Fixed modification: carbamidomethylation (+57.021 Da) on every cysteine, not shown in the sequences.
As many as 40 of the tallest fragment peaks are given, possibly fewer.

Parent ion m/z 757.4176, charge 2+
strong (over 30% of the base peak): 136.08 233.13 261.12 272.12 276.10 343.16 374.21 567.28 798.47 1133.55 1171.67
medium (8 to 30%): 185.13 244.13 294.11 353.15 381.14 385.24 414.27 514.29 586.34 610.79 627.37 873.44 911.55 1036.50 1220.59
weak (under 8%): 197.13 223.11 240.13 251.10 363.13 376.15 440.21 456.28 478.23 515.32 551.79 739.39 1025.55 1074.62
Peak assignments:
414.27  y4+
515.32  y5+ +T
798.47  y8+ +PSV
911.55  y9+ +L
456.28  y9++
1074.62  y10+ +Y
1171.67  y11+ +P
586.34  y11++
272.12  b2+ +(carb)-DL
343.16  b3+ +A
440.21  b4+ +P
244.13  a2+
185.13  int LA
233.13  int PY-CO
261.12  int PY
374.21  int PYL
136.08  Y immonium
Shortlist:
1) (carb)-DLAPYLPSVTPGLK (confidence 0.99)
Modifications: carbamylation on the N-terminus; Calculated mass: 1512.8188 Da; Error: +1.2 ppm; Protein: Stalled ribosome sensor GCN1 (GCN1, Q92616); Observed mass: 1512.821 Da

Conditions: Material from Homo sapiens was analysed. Experimental condition: material: cells; strain: 143B.TK- and its rho0 derivative (mixed); method: SILAC labelling, Q Exactive; silac mix: rho0 cells versus parental 143B.TK- cells. The peptides result from digestion with trypsin. The fragmentation method was HCD.